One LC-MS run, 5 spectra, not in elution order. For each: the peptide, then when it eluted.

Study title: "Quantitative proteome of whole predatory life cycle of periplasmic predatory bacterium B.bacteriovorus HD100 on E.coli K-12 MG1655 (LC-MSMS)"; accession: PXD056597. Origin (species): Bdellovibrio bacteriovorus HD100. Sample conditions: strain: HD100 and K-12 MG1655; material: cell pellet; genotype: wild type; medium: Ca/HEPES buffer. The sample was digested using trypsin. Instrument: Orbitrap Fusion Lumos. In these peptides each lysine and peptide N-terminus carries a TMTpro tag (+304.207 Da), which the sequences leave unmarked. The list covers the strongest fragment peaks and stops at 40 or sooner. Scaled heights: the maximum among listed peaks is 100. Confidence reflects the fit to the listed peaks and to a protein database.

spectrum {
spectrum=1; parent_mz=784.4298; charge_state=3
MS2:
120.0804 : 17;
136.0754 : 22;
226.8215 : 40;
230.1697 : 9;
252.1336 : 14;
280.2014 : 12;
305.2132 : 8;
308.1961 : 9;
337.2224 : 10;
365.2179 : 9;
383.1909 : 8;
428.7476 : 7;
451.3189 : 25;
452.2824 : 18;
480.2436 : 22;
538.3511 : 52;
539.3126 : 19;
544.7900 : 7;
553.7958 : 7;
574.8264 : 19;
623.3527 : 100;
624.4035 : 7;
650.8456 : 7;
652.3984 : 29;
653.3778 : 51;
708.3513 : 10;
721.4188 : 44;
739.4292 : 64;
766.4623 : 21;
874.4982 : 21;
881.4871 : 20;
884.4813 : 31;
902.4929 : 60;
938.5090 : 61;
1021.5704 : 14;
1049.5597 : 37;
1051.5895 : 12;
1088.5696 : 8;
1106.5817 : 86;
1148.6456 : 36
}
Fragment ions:
  451.3189 y1 +K
  538.3511 y2 +S
  653.3778 y3 +D
  766.4623 y4 +L
  881.4871 y5 +D
  938.5090 y6 +G
  1051.5895 y7 +I
  1148.6456 y8 +P
  574.8264 y8(2+)
  623.3527 y9(2+) +P
  452.2824 b1 +F
  539.3126 b2 +S
  652.3984 b3 +L
  739.4292 b4 +S
  902.4929 b5 +Y
  1049.5597 b6 +F
  1106.5817 b7 +G
  721.4188 b4-H2O
  884.4813 b5-H2O
  1088.5696 b7-H2O
  624.4035 a3
  874.4982 a5
  1021.5704 a6
  252.1336 GPP internal
  308.1961 PPI internal
  365.2179 GPPI internal
  383.1909 PIGD internal
  480.2436 PPIGD internal
  120.0804 imm F
  136.0754 imm Y
  305.2132 tag ion
Candidates, best first:
- FSLSYFGPPIGDLDSK - almost certain, 99%
RT: 89.8 min

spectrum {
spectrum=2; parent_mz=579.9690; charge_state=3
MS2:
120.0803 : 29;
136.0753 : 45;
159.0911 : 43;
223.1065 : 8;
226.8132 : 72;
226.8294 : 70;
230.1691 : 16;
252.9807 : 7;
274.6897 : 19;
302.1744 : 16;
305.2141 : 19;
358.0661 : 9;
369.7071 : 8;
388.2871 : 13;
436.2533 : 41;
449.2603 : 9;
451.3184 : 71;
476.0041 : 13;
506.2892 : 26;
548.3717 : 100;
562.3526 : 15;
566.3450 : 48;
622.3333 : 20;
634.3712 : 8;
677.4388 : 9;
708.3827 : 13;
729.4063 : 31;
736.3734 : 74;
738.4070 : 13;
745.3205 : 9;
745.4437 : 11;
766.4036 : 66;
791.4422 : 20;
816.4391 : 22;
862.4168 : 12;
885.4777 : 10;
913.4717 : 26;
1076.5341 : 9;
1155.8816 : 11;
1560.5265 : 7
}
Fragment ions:
  451.3184 y1 +K
  566.3450 y2 +D
  729.4063 y3 +Y
  816.4391 y4 +S
  436.2533 b1 +M
  622.3333 b2 +W
  736.3734 b3 +N
  708.3827 a3
  136.0753 imm Y
  159.0911 imm W
  305.2141 tag ion
Candidates, best first:
- MWNWSYDK - almost certain, 99%
RT: 79.4 min

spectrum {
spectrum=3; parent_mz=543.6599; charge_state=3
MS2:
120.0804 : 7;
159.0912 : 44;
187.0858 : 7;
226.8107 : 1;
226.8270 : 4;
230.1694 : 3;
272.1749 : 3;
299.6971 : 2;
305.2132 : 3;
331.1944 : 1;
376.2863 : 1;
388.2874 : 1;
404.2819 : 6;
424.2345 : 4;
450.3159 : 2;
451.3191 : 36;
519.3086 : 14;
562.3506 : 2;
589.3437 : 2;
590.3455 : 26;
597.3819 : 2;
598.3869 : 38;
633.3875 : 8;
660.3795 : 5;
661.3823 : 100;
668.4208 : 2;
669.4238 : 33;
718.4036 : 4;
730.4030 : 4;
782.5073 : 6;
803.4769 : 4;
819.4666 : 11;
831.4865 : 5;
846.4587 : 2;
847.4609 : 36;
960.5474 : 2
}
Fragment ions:
  451.3191 y1 +K
  598.3869 y2 +F
  299.6971 y2(2+)
  669.4238 y3 +A
  782.5073 y4 +L
  404.2819 b1 +V
  519.3086 b2 +D
  590.3455 b3 +A
  661.3823 b4 +A
  847.4609 b5 +W
  960.5474 b6 +L
  376.2863 a1
  562.3506 a3
  633.3875 a4
  819.4666 a5
  120.0804 imm F
  159.0912 imm W
  305.2132 tag ion
Candidates, best first:
- VDAAWLAFK - almost certain, 99%
RT: 86.3 min

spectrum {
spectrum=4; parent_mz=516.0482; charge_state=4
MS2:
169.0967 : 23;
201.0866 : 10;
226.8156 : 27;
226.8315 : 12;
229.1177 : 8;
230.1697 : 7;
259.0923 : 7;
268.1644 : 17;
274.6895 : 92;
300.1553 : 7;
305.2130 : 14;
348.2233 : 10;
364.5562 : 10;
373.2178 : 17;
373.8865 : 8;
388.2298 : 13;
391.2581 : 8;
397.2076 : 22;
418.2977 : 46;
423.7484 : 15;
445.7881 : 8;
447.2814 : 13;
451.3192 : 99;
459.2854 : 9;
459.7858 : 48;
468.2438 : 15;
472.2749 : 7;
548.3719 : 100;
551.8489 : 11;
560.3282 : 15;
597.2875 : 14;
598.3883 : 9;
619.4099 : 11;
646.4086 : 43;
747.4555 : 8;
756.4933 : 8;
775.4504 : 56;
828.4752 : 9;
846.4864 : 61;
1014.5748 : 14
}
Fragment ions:
  451.3192 y1 +K
  548.3719 y2 +P
  274.6895 y2(2+)
  619.4099 y3 +A
  418.2977 b1 +L
  646.4086 b3 +VE
  775.4504 b4 +E
  846.4864 b5 +A
  1014.5748 b7 +PA
  828.4752 b5-H2O
  747.4555 a4
  169.0967 AP internal
  201.0866 EA internal
  229.1177 VE internal
  259.0923 EE internal
  268.1644 PAV internal
  300.1553 AVE internal
  397.2076 PAVE internal
  468.2438 PAVEA internal
  597.2875 PAVEAE internal
  305.2130 tag ion
Candidates, best first:
- LVEEAPAVEAEAPK - almost certain, 99%
RT: 65.5 min

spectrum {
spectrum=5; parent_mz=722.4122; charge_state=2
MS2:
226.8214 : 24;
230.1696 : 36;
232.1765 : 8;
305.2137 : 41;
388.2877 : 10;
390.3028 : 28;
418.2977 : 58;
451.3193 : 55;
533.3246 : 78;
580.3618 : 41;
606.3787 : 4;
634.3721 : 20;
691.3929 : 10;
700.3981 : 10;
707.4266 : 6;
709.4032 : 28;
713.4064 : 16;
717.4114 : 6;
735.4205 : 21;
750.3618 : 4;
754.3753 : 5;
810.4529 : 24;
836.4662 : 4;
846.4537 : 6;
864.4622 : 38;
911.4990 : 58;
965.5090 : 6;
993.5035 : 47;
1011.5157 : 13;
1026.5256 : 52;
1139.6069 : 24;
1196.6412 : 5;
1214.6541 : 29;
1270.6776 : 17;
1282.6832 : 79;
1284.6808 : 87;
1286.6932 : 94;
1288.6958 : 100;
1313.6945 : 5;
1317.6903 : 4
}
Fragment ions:
  451.3193 y1 +K
  580.3618 y2 +E
  709.4032 y3 +E
  810.4529 y4 +T
  911.4990 y5 +T
  1026.5256 y6 +D
  418.2977 b1 +I
  533.3246 b2 +D
  634.3721 b3 +T
  735.4205 b4 +T
  864.4622 b5 +E
  993.5035 b6 +E
  691.3929 y3-H2O
  717.4114 b4-H2O
  846.4537 b5-H2O
  390.3028 a1
  606.3787 a3
  707.4266 a4
  836.4662 a5
  965.5090 a6
  713.4064 p-H2O(2+)
  305.2137 tag ion
Candidates, best first:
- IDTTEEK - almost certain, 99%
RT: 46.0 min